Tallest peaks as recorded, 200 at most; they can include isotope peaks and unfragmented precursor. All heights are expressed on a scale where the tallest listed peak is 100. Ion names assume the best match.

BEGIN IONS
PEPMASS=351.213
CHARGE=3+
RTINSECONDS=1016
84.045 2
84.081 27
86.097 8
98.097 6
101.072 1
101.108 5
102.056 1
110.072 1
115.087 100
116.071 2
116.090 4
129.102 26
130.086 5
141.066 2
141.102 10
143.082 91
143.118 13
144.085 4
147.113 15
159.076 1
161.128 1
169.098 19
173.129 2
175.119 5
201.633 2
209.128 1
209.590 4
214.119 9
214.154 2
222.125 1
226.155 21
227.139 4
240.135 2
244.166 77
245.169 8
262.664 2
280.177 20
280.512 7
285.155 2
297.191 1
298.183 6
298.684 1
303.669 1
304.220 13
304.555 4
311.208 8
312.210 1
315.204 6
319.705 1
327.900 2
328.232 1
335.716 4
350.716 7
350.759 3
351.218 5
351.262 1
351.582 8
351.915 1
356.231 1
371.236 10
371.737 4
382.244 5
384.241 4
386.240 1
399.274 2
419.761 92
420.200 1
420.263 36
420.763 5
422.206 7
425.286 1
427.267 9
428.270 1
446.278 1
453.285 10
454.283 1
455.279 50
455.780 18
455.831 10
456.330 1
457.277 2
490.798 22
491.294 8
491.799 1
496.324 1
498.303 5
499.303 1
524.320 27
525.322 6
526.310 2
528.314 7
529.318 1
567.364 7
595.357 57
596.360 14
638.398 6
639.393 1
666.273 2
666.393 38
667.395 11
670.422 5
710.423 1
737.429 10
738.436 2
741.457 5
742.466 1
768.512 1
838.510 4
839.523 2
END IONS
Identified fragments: a2+ 115.087, y8++ 419.761, b2+ 143.082, y9++ 455.279, b7+ 666.393, y8++ isotope 420.263, y10++ 490.798, y8+++ 280.177, y9++ isotope 455.780, y1+ 147.113, b7+ isotope 667.395, internal APRK 453.285, b3+ 214.119, y8+++ isotope 280.512, a7+ 638.398, y6+ 670.422, y8++ 2nd isotope 420.763, K immonium 101.108, y1-NH3+ 130.086, y8+ 838.510, y6++ 335.716, a2+ isotope 116.090, y7++ 384.241, b2+ isotope 144.085, b4+ 285.155, y4+ 386.240, internal KPA 297.191
Peptide matches:
* AAAAPRKPAAK (very likely, 85%)
Chemical formula: C46H82N16O12 | Calculated mass: 1050.6298 Da | Explained intensity: 51% | Measured neutral mass: 1050.617 Da

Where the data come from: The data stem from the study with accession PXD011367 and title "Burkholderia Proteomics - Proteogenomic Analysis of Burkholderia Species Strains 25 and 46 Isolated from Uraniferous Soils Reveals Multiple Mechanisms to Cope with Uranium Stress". The specimen is from Burkholderia sp. H5.7(2011). Experimental condition: strain: SRS-46; genome: SAMN08567954; material: cells; treatment: untreated (no uranium); dose: 0 µM uranium; time: 1 day; medium: 4 M medium with 0.04% yeast extract. Protease for the digest: trypsin. Spectra from Q Exactive.